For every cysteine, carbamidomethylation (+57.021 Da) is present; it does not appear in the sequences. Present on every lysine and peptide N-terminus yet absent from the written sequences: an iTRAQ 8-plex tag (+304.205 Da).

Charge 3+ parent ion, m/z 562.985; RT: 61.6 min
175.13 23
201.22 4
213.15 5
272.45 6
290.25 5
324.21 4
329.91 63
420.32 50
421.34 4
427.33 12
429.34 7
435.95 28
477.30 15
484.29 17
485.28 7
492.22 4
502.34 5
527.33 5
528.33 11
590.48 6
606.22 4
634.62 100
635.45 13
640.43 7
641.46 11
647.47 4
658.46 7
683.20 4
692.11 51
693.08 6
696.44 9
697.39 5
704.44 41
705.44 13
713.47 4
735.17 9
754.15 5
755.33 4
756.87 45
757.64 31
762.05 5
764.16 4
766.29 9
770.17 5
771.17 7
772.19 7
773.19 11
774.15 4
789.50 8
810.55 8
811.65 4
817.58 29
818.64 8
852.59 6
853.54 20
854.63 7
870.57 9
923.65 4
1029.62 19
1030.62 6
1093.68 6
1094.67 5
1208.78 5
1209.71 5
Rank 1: DGLGGLPDIVRDR
Confidence in the match: very high, 99%
Alternative assignments: -
Formula: C65[13C]7H123N22[15N]O23
Monoisotopic mass: 1685.9367 Da
Backbone bonds with an ion: 9 of 12
Source protein: Ubiquitin carboxyl-terminal hydrolase (Usp5, A6ILL7)
Position in protein: 134-146
Measured neutral mass: 1685.933 Da
Order taken from the database: P7-D8, I9-R11
Labelled peaks: 175.13 -> y1, 290.25 -> y2, 329.91 -> y5^2, 420.32 -> b1, 421.34 -> b1 iso1, 429.34 -> y3-NH3, 435.95 -> y7^2, 477.30 -> b2, 527.33 -> y4-H2O, 528.33 -> y4-NH3, 590.48 -> b3, 634.62 -> y12^2, 640.43 -> y5-H2O, 641.46 -> y5-NH3, 647.47 -> b4, 658.46 -> y5, 704.44 -> b5, 705.44 -> b5 iso1, 756.87 -> b12^2, 789.50 -> a6, 817.58 -> b6, 818.64 -> b6 iso1, 853.54 -> y7-NH3, 854.63 -> y7-NH3 iso1, 870.57 -> y7, 1029.62 -> b8, 1030.62 -> b8 iso1

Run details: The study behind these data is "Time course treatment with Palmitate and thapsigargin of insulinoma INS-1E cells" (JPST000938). The origin of the sample is Rattus rattus. Experimental condition: material: INS-1E insulinoma cells; strain: INS-1E. The sample was digested using trypsin. Fragment spectra were generated by CID and measured on LTQ Orbitrap Velos. The fragment scans are low resolution (about ±0.5 m/z).